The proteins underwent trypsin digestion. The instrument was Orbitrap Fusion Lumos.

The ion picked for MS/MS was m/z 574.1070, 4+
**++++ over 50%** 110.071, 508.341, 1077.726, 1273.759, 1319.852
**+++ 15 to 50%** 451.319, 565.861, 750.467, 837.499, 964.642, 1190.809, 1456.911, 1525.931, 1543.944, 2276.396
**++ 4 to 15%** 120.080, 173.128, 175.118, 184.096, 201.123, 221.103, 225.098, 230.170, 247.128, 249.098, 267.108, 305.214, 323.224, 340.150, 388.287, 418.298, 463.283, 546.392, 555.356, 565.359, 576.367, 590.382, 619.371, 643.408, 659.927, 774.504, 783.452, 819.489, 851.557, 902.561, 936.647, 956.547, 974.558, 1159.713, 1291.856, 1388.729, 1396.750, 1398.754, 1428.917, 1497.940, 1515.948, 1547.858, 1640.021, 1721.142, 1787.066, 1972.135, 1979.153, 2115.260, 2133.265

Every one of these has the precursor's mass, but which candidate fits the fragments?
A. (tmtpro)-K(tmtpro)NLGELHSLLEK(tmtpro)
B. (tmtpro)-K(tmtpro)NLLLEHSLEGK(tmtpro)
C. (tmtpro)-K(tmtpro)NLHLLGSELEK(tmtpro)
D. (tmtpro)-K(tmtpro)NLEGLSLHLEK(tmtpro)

Option B. b and y ion matches: 3 for A, 12 for B, 3 for C and 3 for D.

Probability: 99%
Fragment matches:
| m/z | ion |
|---|---|
| 451.319 | y1 +K(tmtpro) |
| 508.341 | y2 +G |
| 750.467 | y4 +LE |
| 837.499 | y5 +S |
| 974.558 | y6 +H |
| 851.557 | b2 +(tmtpro)-K(tmtpro)N |
| 964.642 | b3 +L |
| 1077.726 | b4 +L |
| 1190.809 | b5 +L |
| 1319.852 | b6 +E |
| 1456.911 | b7 +H |
| 1543.944 | b8 +S |
| 619.371 | y3-H2O |
| 819.489 | y5-H2O |
| 956.547 | y6-H2O |
| 1525.931 | b8-H2O |
| 936.647 | a3 |
| 1291.856 | a6 |
| 1428.917 | a7 |
| 1515.948 | a8 |
| 173.128 | internal SL-CO |
| 201.123 | internal SL |
| 225.098 | internal HS |
| 249.098 | internal EH-H2O |
| 267.108 | internal EH |
| 110.071 | immonium H |
| 305.214 | intact tag |